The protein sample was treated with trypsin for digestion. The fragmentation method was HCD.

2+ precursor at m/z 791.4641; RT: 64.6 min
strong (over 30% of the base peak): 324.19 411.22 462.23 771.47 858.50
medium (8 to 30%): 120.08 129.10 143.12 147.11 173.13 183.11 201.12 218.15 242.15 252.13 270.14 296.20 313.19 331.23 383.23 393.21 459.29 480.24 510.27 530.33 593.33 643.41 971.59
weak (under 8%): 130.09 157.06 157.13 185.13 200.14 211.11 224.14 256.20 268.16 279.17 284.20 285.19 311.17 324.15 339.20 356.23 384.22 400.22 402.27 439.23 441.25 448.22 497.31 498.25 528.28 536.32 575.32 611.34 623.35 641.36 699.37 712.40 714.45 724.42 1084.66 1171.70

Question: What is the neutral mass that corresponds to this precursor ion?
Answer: Computed: 1580.914 Da. Method: (m/z − 1.00728) × 2.

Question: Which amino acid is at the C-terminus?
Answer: Lysine, symbol K.

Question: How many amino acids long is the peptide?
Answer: Peptide length = 17 residues.

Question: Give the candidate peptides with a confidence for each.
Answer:
  (pyro)-QVLSSLLSGALAGALAK [very high, 99%]

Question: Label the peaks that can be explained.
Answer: 129.10 [y1-H2O], 130.09 [y1-NH3], 147.11 [y1], 157.13 [int. AL-CO], 183.11 [a2], 185.13 [int. AL], 200.14 [y2-H2O], 201.12 [y2-NH3], 211.11 [b2], 218.15 [y2], 242.15 [int. GAL], 296.20 [a3], 313.19 [int. GALA], 324.19 [b3], 331.23 [y3], 383.23 [a4], 393.21 [b4-H2O], 402.27 [y4], 411.22 [b4], 459.29 [y5], 480.24 [b5-H2O], 498.25 [b5], 530.33 [y6], 593.33 [b6-H2O], 611.34 [b6], 643.41 [y7], 714.45 [y8], 724.42 [b7], 771.47 [y9], 858.50 [y10], 971.59 [y11], 1171.70 [y13]

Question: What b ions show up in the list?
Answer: b2, b3, b4, b5, b6 and b7.

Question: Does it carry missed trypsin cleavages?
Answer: No.

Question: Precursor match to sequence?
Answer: Theory gives m/z 791.4642; the error is then -0.1 ppm.

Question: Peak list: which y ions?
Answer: y1, y2, y3, y4, y5, y6, y7, y8, y9, y10, y11 and y13.